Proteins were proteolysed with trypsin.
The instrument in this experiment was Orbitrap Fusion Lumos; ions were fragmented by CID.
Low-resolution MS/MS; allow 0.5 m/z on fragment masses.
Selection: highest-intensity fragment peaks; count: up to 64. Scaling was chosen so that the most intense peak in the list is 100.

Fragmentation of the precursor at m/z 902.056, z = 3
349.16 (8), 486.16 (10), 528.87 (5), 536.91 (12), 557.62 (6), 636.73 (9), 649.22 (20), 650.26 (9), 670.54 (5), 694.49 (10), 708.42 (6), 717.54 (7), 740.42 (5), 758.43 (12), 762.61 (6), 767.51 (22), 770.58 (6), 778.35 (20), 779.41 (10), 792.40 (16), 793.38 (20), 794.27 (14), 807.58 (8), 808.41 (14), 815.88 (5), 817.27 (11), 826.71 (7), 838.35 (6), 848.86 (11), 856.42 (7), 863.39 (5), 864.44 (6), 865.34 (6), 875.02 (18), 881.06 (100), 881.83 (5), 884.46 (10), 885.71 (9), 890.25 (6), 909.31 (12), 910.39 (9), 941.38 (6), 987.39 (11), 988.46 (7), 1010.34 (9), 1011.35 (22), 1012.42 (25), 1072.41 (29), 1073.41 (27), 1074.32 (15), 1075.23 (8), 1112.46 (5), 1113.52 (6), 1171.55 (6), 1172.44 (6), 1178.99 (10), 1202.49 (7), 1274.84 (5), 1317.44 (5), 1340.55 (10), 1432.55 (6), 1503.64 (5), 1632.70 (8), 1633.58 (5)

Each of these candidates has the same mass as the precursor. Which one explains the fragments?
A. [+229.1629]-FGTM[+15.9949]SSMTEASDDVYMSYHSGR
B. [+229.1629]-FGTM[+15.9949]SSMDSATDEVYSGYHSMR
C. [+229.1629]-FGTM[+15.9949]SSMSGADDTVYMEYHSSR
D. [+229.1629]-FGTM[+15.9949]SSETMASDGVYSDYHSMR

Choose C, [+229.1629]-FGTM[+15.9949]SSMSGADDTVYMEYHSSR.

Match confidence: secure, 98%
Labelled peaks:
- 486.16: y4
- 536.91: y8(2+)
- 636.73: y10(2+)
- 649.22: y5
- 650.26: y5 13C
- 694.49: y11(2+)
- 758.43: b13-18(2+)
- 767.51: b13(2+)
- 778.35: y6
- 779.41: y6 13C
- 815.88: y14(2+)
- 817.27: b14(2+)
- 838.35: b6-18
- 856.42: b6
- 909.31: y7
- 910.39: y7 13C
- 987.39: b7
- 988.46: b7 13C
- 1072.41: y8
- 1113.52: b9-18
- 1171.55: y9
- 1178.99: b19(2+)
- 1202.49: b10
- 1317.44: b11
- 1432.55: b12
- 1632.70: b14
- 1633.58: b14 13C